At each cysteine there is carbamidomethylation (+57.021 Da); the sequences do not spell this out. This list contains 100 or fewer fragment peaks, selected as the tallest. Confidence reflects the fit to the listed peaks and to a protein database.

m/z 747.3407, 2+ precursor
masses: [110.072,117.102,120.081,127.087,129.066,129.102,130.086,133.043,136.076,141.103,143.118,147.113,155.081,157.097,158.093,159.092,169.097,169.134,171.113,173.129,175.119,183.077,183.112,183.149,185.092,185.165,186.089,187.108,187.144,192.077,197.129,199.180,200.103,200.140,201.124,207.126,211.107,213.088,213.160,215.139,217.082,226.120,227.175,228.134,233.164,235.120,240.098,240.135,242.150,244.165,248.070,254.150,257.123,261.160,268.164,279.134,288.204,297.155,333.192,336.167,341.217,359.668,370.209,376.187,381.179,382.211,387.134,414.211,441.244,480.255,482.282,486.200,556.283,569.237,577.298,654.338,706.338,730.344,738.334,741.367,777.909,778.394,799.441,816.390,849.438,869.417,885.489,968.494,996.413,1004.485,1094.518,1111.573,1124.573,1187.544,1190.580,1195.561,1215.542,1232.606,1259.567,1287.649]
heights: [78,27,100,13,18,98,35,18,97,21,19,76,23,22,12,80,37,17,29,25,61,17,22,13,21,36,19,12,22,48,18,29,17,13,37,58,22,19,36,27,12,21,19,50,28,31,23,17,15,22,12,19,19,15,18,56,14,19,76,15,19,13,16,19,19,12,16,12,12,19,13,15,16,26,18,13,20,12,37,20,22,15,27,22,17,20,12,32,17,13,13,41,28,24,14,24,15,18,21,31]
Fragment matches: y1 (147.113) | y2 (333.192) | y3 (480.255) | y10 (1259.567) | b2 (235.120) | b3 (336.167) | y1-H2O (129.102) | y1-NH3 (130.086) | y9-CH4SO (1094.518) | y10-CH4SO (1195.561) | b9-H2O (996.413) | a2 (207.126) | parent-H2O 2+ (738.334) | imm(H) (110.072) | imm(F) (120.081) | imm(W) (159.092)
Match: (+26)-AHTM(ox)TDDVTFWK
Conf.: 30%
Lower-ranked matches: another sequence or form (70%)
Neutral mass: 1492.667 Da

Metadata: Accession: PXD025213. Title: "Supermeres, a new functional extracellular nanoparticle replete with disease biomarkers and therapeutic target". The sample under study is from Homo sapiens. Cleavage enzyme: trypsin. MS2 spectra: HCD, acquired on Q Exactive Plus.